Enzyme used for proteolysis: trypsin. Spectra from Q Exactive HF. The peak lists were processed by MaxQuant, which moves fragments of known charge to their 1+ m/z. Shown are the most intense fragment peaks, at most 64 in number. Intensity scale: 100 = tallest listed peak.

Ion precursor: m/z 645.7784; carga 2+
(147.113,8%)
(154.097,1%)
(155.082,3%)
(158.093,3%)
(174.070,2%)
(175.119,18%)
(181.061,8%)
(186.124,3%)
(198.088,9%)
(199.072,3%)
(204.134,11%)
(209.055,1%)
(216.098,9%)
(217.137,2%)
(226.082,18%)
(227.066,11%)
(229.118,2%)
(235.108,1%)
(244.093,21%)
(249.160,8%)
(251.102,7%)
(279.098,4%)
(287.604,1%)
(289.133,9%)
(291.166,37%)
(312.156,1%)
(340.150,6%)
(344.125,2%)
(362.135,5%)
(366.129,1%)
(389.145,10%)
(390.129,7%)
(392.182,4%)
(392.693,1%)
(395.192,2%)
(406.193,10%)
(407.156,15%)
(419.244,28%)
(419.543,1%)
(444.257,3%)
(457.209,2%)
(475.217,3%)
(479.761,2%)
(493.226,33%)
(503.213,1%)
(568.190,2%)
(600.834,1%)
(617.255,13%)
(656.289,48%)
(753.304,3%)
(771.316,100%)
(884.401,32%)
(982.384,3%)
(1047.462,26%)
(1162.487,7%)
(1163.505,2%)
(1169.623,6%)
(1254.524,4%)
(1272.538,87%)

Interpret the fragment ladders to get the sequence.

Precursor at m/z 645.7784 and 2+, hence neutral mass 1289.542 Da.

From the C-terminus, the y series, with water plus one proton (19.018) as its origin:
y1 147.113: +128.095 = K
y2 204.134: +57.021 = G
y3 291.166: +87.032 = S
y4 406.193: +115.027 = D
y5 493.226: +87.033 = S
y6 656.289: +163.063 = Y
y7 771.316: +115.027 = D
y8 884.401: +113.085 = L/I
y9 1047.462: +163.061 = Y
y10 1162.487: +115.025 = D
From the end of the y ladder to the whole peptide (MH+): 128.06 = Q

For the b series, read from the N-terminus and start from a proton (1.007):
b2 244.093: +243.086 = a gap that fits D + Q, or E + N, or G + W (order open)
b3 407.156: +163.063 = Y

The peptide QDYIDYSDSGK is the match, with a theoretical mass of 1289.541 Da. The mass differences alone cannot distinguish L from I.

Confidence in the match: high, 99%
Labelled peaks:
mz,ion
147.113,y1
186.124,y2-18
204.134,y2
216.098,a2
226.082,b2-18
227.066,b2-17
229.118,internal ID
244.093,b2
251.102,internal YS
279.098,internal DY
291.166,y3
366.129,internal DYS
389.145,b3-18
390.129,b3-17
392.182,internal DYI
406.193,y4
407.156,b3
475.217,y5-18
493.226,y5
503.213,b4-17
617.255,b5-18
656.289,y6
753.304,y7-18
771.316,y7
884.401,y8
982.384,b8-18
1047.462,y9
1162.487,y10